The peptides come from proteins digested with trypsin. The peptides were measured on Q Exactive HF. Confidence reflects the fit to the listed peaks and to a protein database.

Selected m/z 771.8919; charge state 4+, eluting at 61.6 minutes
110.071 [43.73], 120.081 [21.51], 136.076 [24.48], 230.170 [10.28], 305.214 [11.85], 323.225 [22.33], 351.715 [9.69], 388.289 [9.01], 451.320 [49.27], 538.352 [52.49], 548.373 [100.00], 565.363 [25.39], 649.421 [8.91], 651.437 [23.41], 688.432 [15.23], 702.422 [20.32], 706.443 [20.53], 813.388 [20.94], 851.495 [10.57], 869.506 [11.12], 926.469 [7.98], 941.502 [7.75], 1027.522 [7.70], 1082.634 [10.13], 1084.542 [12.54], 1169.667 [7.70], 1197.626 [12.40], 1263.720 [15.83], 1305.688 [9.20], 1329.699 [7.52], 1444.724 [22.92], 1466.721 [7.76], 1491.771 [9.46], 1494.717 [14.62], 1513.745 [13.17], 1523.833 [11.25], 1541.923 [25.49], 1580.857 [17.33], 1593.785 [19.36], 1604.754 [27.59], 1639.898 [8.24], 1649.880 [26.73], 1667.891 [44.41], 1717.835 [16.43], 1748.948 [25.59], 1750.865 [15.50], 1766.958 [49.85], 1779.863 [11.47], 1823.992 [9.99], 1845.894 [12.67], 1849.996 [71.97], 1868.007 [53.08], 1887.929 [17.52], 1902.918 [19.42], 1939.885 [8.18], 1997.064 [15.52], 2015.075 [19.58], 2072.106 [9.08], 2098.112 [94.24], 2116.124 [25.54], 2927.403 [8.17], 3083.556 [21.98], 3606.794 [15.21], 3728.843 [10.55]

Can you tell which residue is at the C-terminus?
K, that is, lysine.

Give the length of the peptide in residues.
The peptide is 20 residues long.

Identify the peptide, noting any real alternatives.
(+304.21)-C(+57.02)YQGLTGLHC(+57.02)VWC(+57.02)QTTLHNK(+304.21), 99%

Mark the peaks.
mz,ion
110.071,Imm-H
136.076,Imm-Y
305.214,cleaved tag
351.715,y3^2
451.320,y1
565.363,y2
702.422,y3
813.388,b4
926.469,b5
1027.522,b6
1084.542,b7
1197.626,b8
1305.688,y8
1466.721,a10
1491.771,y9
1494.717,b10
1593.785,b11
1750.865,y11
1779.863,b12
1887.929,y12
1939.885,b13

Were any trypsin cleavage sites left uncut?
No missed sites.

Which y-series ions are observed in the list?
y1, y2, y3, y8, y9, y11 and y12.